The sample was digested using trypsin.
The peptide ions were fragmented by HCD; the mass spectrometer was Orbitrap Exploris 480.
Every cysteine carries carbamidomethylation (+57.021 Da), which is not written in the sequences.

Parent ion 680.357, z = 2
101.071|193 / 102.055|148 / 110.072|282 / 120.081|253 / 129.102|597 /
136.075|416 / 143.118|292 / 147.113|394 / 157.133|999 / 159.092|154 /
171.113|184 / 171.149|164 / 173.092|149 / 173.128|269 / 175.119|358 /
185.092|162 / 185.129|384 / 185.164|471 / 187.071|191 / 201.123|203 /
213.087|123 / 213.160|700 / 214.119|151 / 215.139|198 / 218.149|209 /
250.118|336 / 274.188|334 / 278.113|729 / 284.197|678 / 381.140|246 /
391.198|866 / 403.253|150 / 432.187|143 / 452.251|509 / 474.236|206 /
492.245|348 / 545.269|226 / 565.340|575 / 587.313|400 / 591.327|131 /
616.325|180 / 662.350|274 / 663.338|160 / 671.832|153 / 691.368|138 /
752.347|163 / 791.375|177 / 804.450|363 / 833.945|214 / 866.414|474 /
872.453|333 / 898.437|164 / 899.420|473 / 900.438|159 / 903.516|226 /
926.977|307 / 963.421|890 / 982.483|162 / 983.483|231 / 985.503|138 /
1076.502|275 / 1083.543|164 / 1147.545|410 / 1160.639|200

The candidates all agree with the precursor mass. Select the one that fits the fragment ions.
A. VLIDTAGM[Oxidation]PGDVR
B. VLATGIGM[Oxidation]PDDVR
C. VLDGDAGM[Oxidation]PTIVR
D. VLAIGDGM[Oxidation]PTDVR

VLAIGDGM[Oxidation]PTDVR, candidate D. Matched ions (b and y): 4 for A, 6 for B, 4 for C and 9 for D.

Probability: 0.90
Peaks accounted for: 175.119 y1, 185.164 a2, 213.160 b2, 274.188 y2, 284.197 b3, 587.313 y5, 671.832 p-NH3++, 791.375 y7, 899.420 y9-CH4SO, 963.421 y9, 1076.502 y10, 1083.543 y11-CH4SO, 1147.545 y11